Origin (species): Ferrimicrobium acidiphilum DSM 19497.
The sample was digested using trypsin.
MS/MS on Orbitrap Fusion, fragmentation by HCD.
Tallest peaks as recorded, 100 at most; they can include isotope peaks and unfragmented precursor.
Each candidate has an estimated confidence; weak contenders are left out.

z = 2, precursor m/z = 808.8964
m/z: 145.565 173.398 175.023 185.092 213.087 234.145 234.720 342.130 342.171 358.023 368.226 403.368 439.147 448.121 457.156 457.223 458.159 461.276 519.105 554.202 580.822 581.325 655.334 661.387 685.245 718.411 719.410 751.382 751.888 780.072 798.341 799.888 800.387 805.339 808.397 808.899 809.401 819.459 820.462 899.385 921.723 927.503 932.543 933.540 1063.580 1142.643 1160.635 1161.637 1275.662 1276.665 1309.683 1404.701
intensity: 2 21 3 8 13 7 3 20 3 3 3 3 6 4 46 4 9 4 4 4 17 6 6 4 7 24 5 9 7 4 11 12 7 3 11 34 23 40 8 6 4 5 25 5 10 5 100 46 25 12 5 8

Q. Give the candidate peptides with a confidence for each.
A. DPEDPMLTGSLNISK (99%)

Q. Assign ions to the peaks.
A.
mz,ion
1160.64,y11
1161.64,y11 iso1
457.16,b4
819.46,y8
808.90,precursor 2+
1275.66,y12
932.54,y9
718.41,y7
809.40,precursor 2+ iso1
342.13,b3
580.82,y11 2+
213.09,b2
1276.67,y12 iso1
799.89,precursor-H2O 2+
798.34,b7
1063.58,y10
751.38,y14 2+
458.16,b4 iso1
185.09,a2
820.46,y8 iso1
1404.70,y13
751.89,y14 2+ iso1
234.15,y2
685.25,b6
800.39,precursor-H2O 2+ iso1
581.33,y11 2+ iso1
899.39,b8
439.15,b4-H2O
719.41,y7 iso1
933.54,y9 iso1
461.28,y4
661.39,y6
554.20,b5

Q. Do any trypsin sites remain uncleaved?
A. Zero missed sites.

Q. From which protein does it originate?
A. Alanine dehydrogenase 1 (ald, A0A0D8FYF4), residues 323 to 337.

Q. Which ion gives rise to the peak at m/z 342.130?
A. The peak at m/z 342.130 belongs to b3, i.e. the first 3 residues (DPE), charge 1+.

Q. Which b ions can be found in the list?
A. b2, b3, b4, b5, b6, b7 and b8.